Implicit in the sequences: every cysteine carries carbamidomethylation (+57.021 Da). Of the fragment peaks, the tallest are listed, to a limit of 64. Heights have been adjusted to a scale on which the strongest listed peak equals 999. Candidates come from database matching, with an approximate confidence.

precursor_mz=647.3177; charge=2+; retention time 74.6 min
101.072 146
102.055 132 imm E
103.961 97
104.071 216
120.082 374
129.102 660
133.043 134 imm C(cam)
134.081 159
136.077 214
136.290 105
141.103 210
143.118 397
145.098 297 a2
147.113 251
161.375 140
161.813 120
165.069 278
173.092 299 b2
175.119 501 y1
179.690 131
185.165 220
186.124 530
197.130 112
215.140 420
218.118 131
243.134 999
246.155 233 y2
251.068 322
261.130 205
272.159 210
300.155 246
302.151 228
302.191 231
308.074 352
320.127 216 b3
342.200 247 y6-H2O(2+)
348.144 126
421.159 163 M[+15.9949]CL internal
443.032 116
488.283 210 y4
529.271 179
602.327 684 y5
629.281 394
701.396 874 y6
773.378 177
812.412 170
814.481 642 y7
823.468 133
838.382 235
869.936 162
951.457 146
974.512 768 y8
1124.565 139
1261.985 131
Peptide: TAM[+15.9949]CLVNELAR
Confidence: 99%
Could also be: n/a
Mods: oxidation on M3
Precursor error: -0.7 ppm
Matched intensity: 36%
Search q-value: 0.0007
Source protein: Double-stranded RNA-binding protein Staufen homolog 2 (STAU2, Q9NUL3)
Species: Homo sapiens
Stretches of unproven order: T1-A2, E8-L9

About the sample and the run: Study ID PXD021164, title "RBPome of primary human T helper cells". This sample is of Homo sapiens origin. The sample: material: induced regulatory CD4+ T cells; treatment: UV crosslinking; extract: oligo-dT RNA interactome capture eluate, RNase treated. For digestion, trypsin was used. These are HCD spectra acquired on Q Exactive HF.